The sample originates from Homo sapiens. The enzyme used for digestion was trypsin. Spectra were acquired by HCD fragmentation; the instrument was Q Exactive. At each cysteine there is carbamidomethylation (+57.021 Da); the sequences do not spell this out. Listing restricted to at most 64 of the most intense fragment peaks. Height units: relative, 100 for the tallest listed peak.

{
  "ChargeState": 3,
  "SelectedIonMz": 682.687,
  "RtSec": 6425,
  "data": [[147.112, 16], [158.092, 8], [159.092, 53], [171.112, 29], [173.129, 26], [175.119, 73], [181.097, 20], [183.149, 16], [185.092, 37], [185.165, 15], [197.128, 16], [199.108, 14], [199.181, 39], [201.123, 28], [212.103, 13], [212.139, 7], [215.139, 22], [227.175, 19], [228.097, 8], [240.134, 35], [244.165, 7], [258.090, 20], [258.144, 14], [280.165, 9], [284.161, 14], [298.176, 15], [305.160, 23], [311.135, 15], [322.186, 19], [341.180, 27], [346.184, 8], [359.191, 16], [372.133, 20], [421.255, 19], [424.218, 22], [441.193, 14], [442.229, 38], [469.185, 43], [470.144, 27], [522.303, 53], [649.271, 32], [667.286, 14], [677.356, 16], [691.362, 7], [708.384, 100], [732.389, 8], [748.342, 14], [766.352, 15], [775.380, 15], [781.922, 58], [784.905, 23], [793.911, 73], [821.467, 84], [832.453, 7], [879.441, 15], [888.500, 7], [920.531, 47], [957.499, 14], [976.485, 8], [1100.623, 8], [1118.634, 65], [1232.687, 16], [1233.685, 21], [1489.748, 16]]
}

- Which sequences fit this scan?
  GSLTTPPCNPTVLWTVFR, probability 99%

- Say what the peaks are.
  - 708.384: y5
- 821.467: y6
- 175.119: y1
- 793.911: y13(2+)
- 1118.634: y9
- 159.092: Imm-W
- 522.303: y4
- 920.531: y7
- 469.185: int. PPCN
- 442.229: b5-H2O
- 240.134: b3-H2O
- 171.112: int. TP-CO
- 201.123: int. SL
- 341.180: b4-H2O
- 173.129: int. SL-CO
- 784.905: y13-H2O(2+)
- 305.160: y2-NH3
- 215.139: int. LT
- 1233.685: y10 13C
- 372.133: int. PCN
- 258.090: int. PC
- 181.097: int. TP-H2O
- 421.255: y3
- 322.186: y2
- 359.191: b4
- 197.128: int. LT-H2O
- 1489.748: y12
- 1232.687: y10
- 298.176: int. PTV
- 258.144: b3
- 199.108: int. TP
- 667.286: int. PPCNPT
- 212.103: int. NP
- 280.165: int. PTV-H2O
- 346.184: y5-NH3(2+)
- 1100.623: y9-H2O
- 158.092: y1-NH3
- 691.362: y5-NH3

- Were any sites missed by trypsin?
  The peptide contains none.

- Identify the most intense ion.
  Identity of m/z 708.384: y5 - the last 5 residues (WTVFR), charge 1+.